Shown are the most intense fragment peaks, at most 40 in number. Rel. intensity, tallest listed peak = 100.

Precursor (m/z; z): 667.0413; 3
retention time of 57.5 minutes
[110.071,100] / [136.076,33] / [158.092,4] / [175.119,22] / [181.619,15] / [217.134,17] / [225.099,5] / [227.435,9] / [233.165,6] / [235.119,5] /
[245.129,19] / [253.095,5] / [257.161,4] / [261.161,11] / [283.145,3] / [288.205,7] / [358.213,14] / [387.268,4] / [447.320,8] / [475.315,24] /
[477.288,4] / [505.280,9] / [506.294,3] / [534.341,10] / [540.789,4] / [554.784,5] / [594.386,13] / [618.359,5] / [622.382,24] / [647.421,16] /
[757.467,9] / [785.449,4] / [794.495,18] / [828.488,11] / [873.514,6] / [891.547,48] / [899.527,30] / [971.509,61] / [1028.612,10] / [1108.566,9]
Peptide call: no reliable match
Precursor neutral mass: 1998.102 Da

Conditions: Organism(s): Capra hircus. Recorded for this sample: strain: Anhui white goat; material: ovary; itraq mix: prepubertal and pubertal ovaries. Cleavage enzyme: trypsin. The data come from Q Exactive HF.